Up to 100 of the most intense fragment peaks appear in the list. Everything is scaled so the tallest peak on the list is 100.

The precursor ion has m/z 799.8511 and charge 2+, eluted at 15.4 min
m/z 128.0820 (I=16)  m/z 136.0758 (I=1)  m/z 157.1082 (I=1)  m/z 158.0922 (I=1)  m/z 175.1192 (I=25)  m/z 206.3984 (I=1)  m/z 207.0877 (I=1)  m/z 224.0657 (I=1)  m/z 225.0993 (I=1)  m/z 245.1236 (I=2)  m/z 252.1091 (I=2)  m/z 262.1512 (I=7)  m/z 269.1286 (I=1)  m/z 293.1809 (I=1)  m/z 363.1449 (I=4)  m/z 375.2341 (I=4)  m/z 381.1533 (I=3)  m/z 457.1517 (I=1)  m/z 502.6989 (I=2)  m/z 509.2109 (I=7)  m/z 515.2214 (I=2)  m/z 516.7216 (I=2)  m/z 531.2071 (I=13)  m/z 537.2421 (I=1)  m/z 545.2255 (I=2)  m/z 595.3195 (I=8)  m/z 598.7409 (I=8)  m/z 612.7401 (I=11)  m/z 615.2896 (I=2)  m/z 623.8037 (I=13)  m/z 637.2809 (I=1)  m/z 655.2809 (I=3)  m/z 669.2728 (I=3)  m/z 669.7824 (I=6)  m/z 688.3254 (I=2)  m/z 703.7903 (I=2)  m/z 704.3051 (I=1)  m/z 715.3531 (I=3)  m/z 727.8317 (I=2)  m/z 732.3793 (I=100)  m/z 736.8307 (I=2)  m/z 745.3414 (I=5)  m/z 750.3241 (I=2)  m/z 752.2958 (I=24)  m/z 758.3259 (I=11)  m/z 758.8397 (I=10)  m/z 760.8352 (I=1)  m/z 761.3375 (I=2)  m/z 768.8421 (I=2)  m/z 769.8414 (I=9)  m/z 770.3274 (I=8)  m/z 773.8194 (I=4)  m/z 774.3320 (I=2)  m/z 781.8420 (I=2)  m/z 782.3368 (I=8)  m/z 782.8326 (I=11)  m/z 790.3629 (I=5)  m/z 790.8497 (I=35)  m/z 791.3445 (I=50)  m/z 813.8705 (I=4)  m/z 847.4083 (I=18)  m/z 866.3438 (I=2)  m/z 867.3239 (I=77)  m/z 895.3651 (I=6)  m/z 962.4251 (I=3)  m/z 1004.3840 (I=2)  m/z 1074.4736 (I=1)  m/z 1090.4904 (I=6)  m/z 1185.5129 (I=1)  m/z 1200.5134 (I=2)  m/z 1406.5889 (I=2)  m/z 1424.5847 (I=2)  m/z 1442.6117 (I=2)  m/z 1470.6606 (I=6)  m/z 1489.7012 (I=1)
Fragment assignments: 175.1192: y1 +R; 262.1512: y2 +S; 375.2341: y3 +I; 595.3195: y5 +GY; 732.3793: y6 +H; 847.4083: y7 +D; 962.4251: y8 +D; 1090.4904: y9 +Q; 252.1091: b2 +HN; 381.1533: b3 +E; 509.2109: b4 +Q; 752.2958: b6 +QD; 867.3239: b7 +D; 1004.3840: b8 +H; 502.6989: b8^2+; 531.2071: b9^2+ +G; 612.7401: b10^2+ +Y; 669.2728: b11^2+ +I; 1424.5847: b12 +S; 157.1082: y1-H2O; 158.0922: y1-NH3; 245.1236: y2-NH3; 715.3531: y6-NH3; 537.2421: y9-NH3^2+; 363.1449: b3-H2O; 1406.5889: b12-H2O; 703.7903: b12-H2O^2+; 790.8497: precursor-H2O^2+; 791.3445: precursor-NH3^2+; 136.0758: immonium Y
Likeliest peptide: HNEQQDDHGYISR - 75%
Neutral mass: 1597.688 Da

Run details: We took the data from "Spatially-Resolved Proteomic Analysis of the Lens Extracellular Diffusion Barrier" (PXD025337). Species: Bos taurus. Experimental condition: material: lens cortex (laser capture microdissected). The proteins were cleaved with trypsin. Instrument: Q Exactive Plus, HCD.